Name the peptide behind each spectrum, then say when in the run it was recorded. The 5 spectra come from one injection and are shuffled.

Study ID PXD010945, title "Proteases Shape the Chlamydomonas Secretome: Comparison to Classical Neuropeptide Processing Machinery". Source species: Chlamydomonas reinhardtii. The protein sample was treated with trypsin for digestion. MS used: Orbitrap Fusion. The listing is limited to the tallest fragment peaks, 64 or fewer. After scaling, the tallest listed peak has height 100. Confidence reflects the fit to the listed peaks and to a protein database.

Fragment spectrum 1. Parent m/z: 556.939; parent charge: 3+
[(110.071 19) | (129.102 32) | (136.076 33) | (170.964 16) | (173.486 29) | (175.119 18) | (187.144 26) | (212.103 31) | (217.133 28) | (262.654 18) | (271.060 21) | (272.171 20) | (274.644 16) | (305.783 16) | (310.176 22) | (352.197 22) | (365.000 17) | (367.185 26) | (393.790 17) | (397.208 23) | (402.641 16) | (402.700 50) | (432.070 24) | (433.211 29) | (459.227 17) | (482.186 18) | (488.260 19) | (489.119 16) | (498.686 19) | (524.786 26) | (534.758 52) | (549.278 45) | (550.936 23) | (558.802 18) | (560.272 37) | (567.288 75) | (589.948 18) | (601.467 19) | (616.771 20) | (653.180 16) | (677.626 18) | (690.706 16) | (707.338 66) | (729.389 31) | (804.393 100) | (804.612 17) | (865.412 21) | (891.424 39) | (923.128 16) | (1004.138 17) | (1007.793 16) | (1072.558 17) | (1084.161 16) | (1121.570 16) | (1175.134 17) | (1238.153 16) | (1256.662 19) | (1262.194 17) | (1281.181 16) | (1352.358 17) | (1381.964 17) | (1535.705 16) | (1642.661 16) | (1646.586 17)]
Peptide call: TLHSQPNSPFYSYK
Certainty: very high, 99%
Other candidates: none in contention
Ion assignments: imm H 110.071; y1-H2O 129.102; imm Y 136.076; a2 187.144; y2 310.176; b3 352.197; y3 397.208; y6++ 402.700; b8++ 433.211; b5-H2O 549.278; p-H2O+++ 550.936; y4 560.272; b5 567.288; y5 707.338; y6 804.393; b8 865.412; y7 891.424
Elution time: 58.5 minutes

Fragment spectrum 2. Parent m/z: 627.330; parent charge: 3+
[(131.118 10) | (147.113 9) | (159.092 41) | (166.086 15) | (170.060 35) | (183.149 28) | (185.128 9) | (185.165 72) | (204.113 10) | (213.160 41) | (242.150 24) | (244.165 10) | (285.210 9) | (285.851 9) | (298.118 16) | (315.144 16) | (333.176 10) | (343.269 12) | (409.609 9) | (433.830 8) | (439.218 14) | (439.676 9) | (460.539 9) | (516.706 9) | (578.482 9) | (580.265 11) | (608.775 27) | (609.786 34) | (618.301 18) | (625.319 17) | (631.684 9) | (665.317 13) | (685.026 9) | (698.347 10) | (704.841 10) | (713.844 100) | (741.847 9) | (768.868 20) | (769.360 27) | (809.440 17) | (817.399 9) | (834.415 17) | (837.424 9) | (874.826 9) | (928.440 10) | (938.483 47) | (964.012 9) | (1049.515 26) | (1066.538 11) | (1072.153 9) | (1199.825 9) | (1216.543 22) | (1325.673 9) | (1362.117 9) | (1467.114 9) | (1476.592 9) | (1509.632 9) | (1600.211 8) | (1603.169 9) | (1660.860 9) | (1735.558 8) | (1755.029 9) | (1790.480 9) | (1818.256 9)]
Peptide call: LVLQPIGSGSTEHLDGEK
Certainty: very high, 99%
Other candidates: none in contention
Ion assignments: y1 147.113; a2 185.165; b2 213.160; y3 333.176; y11++ 580.265; y12++ 608.775; y13++ 665.317; y6 698.347; y14-H2O++ 704.841; y14++ 713.844; y15-H2O++ 768.868; y15-NH3++ 769.360; y16++ 834.415; y8 928.440; y12 1216.543
Looks chimeric with: WQEALSVYEK [z=2] - b2 315.144; y3 439.218; y5 625.319; y7 809.440; y8 938.483; y9 1066.538
Elution time: 70.7 minutes

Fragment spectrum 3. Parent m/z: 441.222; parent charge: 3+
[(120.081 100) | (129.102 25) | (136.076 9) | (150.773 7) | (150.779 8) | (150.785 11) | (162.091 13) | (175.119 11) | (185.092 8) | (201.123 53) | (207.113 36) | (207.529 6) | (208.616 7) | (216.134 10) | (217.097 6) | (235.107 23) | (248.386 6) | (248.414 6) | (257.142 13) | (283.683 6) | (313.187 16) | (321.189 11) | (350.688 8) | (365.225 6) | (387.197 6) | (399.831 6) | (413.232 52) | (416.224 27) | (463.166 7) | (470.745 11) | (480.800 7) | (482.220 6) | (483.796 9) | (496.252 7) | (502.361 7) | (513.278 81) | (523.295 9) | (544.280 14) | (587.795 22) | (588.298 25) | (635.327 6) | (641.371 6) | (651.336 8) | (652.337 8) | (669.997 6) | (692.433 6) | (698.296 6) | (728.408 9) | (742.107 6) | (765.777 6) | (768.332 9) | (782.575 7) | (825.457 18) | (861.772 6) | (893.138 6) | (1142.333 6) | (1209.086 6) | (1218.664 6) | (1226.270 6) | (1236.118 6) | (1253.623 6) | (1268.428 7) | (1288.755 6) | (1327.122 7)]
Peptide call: FSFDPSKPPGSR
Certainty: very high, 99%
Other candidates: none in contention
Ion assignments: imm F 120.081; y1 175.119; int(PS) 185.092; a2 207.113; y4++ 208.616; int(SK) 216.134; b2-H2O 217.097; b2 235.107; y5++ 257.142; int(PSK) 313.187; y6++ 321.189; y8++ 413.232; y4 416.224; y9++ 470.745; y5-NH3 496.252; y5 513.278; y10++ 544.280; y11++ 587.795; y11++ isotope 588.298; y6 641.371; y7 728.408; y8 825.457
Elution time: 61.6 minutes

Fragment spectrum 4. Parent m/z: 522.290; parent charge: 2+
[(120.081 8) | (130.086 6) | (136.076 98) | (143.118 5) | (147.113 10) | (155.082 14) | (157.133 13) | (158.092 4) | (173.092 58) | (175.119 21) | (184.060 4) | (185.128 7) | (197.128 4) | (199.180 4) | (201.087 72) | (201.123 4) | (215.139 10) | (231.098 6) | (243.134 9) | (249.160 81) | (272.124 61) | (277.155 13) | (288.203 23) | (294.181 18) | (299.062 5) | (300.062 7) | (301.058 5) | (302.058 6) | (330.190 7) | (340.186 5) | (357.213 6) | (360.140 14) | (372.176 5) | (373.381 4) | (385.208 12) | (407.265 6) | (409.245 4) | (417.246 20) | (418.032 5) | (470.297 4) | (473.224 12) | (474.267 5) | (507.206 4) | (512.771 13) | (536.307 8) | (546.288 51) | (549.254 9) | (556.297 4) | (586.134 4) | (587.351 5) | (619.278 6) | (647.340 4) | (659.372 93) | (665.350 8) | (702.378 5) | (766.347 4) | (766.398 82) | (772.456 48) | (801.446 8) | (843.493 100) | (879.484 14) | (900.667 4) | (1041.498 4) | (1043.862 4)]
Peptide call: AEALLEELR
Certainty: very high, 99%
Other candidates: none in contention
Ion assignments: int(AL-CO) 157.133; y1-NH3 158.092; a2 173.092; y1 175.119; int(AL) 185.128; b2 201.087; int(LE-CO) 215.139; int(LE) 243.134; b3 272.124; y2 288.203; y5++ 330.190; a4 357.213; int(LEE) 372.176; b4 385.208; y3 417.246; y4 546.288; y5 659.372; y6 772.456; y7 843.493
Looks chimeric with: YLTEEIFK [z=2] - y1 147.113; b2 277.155; y2 294.181; y3 407.265; y4 536.307; y5 665.350; y6 766.398; y7 879.484
Elution time: 82.5 minutes

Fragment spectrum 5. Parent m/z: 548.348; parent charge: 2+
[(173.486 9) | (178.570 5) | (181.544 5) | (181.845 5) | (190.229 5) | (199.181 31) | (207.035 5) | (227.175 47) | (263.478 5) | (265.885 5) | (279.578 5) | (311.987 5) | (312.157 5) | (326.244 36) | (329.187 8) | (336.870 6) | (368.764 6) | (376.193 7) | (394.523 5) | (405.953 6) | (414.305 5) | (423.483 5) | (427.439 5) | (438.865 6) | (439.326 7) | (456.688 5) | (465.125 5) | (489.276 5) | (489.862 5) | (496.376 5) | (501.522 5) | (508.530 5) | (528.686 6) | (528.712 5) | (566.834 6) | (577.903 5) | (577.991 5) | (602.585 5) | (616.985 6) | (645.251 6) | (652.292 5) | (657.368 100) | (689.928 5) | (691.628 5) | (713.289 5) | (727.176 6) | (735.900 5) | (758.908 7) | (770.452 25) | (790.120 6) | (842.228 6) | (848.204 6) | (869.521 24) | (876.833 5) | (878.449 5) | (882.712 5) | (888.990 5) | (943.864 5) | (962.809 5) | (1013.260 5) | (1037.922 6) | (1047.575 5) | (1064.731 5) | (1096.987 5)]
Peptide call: LLVLPALGSGR
Certainty: very high, 99%
Other candidates: none in contention
Ion assignments: a2 199.181; b2 227.175; b3 326.244; y7++ 329.187; y4 376.193; b4 439.326; y5 489.276; y7 657.368; y8 770.452; y9 869.521
Elution time: 97.4 minutes